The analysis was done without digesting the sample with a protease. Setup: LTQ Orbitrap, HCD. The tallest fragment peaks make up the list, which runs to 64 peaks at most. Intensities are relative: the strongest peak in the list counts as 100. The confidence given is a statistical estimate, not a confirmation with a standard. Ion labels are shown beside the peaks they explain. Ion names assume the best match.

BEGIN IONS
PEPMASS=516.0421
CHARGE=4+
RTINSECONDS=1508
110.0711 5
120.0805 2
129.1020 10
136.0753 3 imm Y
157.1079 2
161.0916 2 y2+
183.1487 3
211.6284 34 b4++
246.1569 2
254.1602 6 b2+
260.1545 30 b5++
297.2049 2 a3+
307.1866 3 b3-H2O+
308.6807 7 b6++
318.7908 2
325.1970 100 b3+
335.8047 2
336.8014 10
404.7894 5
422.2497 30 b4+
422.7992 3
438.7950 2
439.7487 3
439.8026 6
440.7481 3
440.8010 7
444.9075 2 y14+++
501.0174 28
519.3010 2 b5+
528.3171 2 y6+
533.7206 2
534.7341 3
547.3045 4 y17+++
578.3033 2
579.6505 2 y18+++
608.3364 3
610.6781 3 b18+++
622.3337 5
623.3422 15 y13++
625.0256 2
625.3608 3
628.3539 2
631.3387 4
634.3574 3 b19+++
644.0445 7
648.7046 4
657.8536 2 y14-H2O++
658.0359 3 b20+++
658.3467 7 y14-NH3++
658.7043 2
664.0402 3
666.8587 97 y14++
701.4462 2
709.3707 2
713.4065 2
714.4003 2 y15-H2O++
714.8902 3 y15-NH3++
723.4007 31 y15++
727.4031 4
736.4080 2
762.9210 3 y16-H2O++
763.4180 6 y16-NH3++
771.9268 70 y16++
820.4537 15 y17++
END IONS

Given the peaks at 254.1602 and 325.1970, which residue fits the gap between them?
The gap equals 71.0368 and corresponds to alanine (A), which has a residue mass of 71.0371.

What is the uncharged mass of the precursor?
In daltons, 2060.139, from (m/z − 1.00728) × 4.

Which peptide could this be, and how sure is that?
RPAPPPISGGGYRARPAKAAA - 0.99

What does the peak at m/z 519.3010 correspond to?
The identity of the m/z 519.3010 peak is b5+: the first 5 residues (RPAPP), charge 1+.

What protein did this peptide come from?
Fibrinogen beta chain (FGB, P02675), residues 60 to 80.

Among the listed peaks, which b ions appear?
b2, b3, b4, b5, b6, b18, b19 and b20.

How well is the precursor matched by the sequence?
Against the calculated m/z of 516.0421, the error is +0.1 ppm.